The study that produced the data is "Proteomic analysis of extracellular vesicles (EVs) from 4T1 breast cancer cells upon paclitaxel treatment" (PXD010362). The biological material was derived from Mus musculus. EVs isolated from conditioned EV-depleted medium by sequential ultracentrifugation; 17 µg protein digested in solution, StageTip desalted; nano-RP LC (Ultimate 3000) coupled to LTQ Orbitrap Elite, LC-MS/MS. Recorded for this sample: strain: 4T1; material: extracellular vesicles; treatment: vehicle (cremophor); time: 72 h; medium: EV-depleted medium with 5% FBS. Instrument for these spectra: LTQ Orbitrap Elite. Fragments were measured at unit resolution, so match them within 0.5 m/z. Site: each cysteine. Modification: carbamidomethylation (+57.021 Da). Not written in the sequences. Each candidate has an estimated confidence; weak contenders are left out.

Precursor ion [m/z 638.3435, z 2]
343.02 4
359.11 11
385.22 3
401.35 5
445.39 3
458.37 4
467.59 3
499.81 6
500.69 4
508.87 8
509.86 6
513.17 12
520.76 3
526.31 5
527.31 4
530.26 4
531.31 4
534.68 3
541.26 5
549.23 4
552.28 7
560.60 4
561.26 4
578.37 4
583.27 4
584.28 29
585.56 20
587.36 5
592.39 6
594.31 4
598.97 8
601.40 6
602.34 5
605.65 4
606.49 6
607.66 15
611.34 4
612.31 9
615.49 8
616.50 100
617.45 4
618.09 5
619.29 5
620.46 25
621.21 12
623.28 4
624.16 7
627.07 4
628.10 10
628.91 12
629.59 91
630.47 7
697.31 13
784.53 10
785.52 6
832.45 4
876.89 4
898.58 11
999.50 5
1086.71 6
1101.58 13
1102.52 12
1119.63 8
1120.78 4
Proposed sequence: unassigned
Precursor neutral mass: 1274.672 Da